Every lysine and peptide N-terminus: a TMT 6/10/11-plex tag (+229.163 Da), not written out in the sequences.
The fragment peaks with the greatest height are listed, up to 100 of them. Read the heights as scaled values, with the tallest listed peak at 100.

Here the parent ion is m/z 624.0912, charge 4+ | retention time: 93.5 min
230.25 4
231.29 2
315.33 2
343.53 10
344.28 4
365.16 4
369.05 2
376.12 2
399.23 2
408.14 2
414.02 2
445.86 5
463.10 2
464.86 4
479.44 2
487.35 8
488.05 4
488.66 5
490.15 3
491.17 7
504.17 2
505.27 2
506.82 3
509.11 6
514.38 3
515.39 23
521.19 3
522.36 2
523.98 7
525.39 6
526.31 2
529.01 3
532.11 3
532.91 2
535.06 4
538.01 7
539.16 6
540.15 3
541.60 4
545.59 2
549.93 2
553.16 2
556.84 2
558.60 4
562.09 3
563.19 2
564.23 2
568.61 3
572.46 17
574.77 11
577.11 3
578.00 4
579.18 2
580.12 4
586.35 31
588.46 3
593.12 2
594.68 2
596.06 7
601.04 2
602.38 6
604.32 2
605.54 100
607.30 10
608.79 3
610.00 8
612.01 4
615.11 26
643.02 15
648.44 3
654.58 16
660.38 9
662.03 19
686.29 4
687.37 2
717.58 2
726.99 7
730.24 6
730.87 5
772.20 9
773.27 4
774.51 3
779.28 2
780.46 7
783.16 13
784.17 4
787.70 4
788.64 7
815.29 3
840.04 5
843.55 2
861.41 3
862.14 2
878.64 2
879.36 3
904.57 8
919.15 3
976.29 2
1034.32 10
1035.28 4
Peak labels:
y1: 376.12
y3: 686.29
y3^2: 343.53
y4: 815.29
y8^2: 605.54
y9^2: 662.03
y12^3: 574.77
y14^3: 660.38
b3: 515.39
b5: 772.20
b7: 1034.32
b8^2: 586.35
b12^2: 783.16
b14^2: 904.57
a4: 615.11
b9^2 or b4: 643.02
y3 iso1: 687.37
b5 iso1: 773.27
b7 iso1: 1035.28
ID: IGDQEFDHLPALLEFYK, probability 99%
Monoisotopic mass: 2492.3357 Da | Share of listed intensity explained: 48% | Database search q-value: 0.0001 | Protein: Crk-like protein (CRKL, P46109) | Species: Homo sapiens

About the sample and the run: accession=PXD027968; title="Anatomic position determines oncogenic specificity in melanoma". organism=Homo sapiens. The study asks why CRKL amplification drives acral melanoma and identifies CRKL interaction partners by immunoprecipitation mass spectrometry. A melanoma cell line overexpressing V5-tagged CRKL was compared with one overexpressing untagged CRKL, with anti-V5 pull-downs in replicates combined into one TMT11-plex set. Conditions of this sample: strain: WM3918; material: melanoma cells; genotype: CRKL overexpression; extract: anti-V5 immunoprecipitation; multiplexed groups: V5-tagged CRKL bait (6 replicates) and untagged CRKL control (5 replicates). Digestion protease: trypsin. Instrument used: Orbitrap Fusion Lumos. Fragmentation used: CID. Fragment masses are of low resolution, good to about 0.5 m/z.